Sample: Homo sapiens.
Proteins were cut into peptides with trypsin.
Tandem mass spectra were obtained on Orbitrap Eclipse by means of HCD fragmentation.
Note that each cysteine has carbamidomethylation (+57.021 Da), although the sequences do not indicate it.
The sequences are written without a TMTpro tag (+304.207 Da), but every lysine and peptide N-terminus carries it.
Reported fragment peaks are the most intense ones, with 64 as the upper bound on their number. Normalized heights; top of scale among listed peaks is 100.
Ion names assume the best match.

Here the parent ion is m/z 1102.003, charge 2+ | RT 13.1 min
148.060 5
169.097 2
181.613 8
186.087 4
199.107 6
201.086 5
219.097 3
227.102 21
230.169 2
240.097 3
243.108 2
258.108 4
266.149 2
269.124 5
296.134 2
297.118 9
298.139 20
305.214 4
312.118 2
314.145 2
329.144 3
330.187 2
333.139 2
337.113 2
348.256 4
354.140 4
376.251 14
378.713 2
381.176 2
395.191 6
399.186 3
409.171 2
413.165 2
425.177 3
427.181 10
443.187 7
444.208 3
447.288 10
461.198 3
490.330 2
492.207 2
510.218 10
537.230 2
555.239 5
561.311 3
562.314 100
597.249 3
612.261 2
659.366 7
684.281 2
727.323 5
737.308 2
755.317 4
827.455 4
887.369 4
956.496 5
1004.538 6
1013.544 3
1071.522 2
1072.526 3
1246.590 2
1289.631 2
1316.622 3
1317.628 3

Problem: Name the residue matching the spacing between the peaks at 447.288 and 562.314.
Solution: A difference of 115.026 is observed; it matches aspartate (D), residue mass 115.027.

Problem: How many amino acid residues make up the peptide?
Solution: Peptide length = 20 residues.

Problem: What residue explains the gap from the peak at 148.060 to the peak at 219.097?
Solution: Measured gap 71.037 versus residue mass 71.037: a match to alanine (A).

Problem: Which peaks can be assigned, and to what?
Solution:
* 148.06 = y1+
* 219.10 = y2+
* 333.14 = y4+
* 461.20 = y5+
* 887.37 = y9+
* 376.25 = b1+
* 447.29 = b2+
* 562.31 = b3+
* 659.37 = b4+
* 827.46 = b6+
* 956.50 = b7+
* 1071.52 = b8+
* 1316.62 = b11+
* 201.09 = y2-H2O+
* 258.11 = y3-H2O+
* 443.19 = y5-H2O+
* 348.26 = a1+
* 169.10 = int PA
* 186.09 = int QG
* 199.11 = int PE-CO
* 227.10 = int PE
* 243.11 = int QGG
* 266.15 = int PPA
* 298.14 = int PAE
* 314.15 = int QGGA
* 329.14 = int AEQ
* 381.18 = int ADPP
* 395.19 = int PPAE
* 413.17 = int PAEN[+0.9840]
* 427.18 = int PEAE
* 510.22 = int PPAEN[+0.9840]
* 555.24 = int PEAEQ
* 597.25 = int PPAEN[+0.9840]S
* 612.26 = int PEAEQG
* 305.21 = intact tag
* 1072.53 = b8+ iso1
* 1317.63 = b11+ iso1

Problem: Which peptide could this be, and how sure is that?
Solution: AADPPAEN[+0.9840]SSAPEAEQGGAE
Match probability: 99%
Close rivals: none in contention